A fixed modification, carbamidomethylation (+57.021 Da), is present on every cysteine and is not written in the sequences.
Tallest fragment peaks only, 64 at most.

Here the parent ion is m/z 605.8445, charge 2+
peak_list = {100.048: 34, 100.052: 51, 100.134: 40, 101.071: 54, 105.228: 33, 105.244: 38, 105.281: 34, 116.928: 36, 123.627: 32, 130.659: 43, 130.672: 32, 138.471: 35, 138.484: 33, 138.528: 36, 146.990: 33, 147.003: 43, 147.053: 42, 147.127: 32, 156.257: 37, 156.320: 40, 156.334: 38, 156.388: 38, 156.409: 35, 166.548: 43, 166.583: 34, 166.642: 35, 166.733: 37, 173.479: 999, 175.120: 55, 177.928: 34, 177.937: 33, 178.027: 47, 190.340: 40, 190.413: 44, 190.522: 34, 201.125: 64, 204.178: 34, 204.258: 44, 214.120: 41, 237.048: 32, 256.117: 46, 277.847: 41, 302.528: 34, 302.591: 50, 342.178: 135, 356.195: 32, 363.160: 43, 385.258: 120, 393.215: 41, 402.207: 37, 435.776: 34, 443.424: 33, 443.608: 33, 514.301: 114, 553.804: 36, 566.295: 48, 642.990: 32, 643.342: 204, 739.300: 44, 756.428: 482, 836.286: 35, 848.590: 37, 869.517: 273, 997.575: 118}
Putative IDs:
#1 VNQILEEPIR	99%
Modified residues: none; Theoretical neutral mass: 1209.6717 Da; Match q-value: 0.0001; Protein match: Oligopeptide/dipeptide ABC transporter, ATP-binding protein (DVU_0165, Q72FP8); Position in protein: 123-132; Protein's organism: Nitratidesulfovibrio vulgaris; Measured neutral mass: 1209.674 Da
Annotated peaks:
101.071: imm(Q)
175.120: y1
214.120: b2
342.178: b3
356.195: int NQI
385.258: y3
514.301: y4
643.342: y5
756.428: y6
869.517: y7
997.575: y8

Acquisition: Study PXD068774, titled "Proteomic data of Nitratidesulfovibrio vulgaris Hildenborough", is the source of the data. The origin of the sample is Nitratidesulfovibrio vulgaris str. Hildenborough. Conditions of this sample: strain: Hildenborough DSM 644; material: whole cell pellet; treatment: no sulfamethoxazole; dose: 0 µM; medium: hydrogen, acetate, sulfate; time: day 31, late stationary phase; extract: tryptic digest of crude extract. The sample was digested using trypsin. Instrument = Orbitrap Fusion; fragmentation = HCD.